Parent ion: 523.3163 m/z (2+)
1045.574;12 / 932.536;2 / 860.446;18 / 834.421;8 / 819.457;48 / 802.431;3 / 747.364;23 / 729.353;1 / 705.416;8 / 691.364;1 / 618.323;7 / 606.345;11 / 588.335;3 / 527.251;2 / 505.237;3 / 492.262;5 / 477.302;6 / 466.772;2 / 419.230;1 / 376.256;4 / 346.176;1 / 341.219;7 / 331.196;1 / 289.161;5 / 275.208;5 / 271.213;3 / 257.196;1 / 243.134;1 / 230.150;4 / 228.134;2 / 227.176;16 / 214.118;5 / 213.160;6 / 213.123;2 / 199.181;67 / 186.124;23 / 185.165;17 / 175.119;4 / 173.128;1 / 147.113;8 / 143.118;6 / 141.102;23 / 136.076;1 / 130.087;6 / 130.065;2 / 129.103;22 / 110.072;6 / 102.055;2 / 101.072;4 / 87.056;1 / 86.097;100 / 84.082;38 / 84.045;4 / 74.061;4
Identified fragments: {"74.06": "imm(T)", "84.05": "imm(E-H2O)", "84.08": "imm(K-NH3)", "86.10": "imm(L/I)", "87.06": "imm(N)", "102.06": "imm(E)", "129.10": "y1-H2O", "130.09": "y1-NH3", "147.11": "y1", "186.12": "int. NV-CO", "199.18": "a2", "214.12": "int. NV", "227.18": "b2", "228.13": "int. IN", "230.15": "y4-H2O++", "257.20": "y2-H2O", "275.21": "y2", "331.20": "int. TTK", "341.22": "b3", "376.26": "y3", "466.77": "y8++", "477.30": "y4", "588.34": "y5-H2O", "606.35": "y5", "705.42": "y6", "802.43": "y7-NH3", "819.46": "y7", "932.54": "y8"}
Ranking:
* LINVETTKK (secure)
Modifications: none; Chemical formula: C46H84N12O15; Share of listed intensity explained: 71%; Cleavages seen: 8 of 8; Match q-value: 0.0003; Species: Mus musculus; Precursor neutral mass: 1044.618 Da; Order not shown by the fragments: none

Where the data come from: Sample species: Mus musculus. Conditions of this sample: strain: NOD; material: pancreatic islets. The digest was prepared with trypsin. Source instrument: timsTOF. Note that fragments of known charge are reported as if singly charged.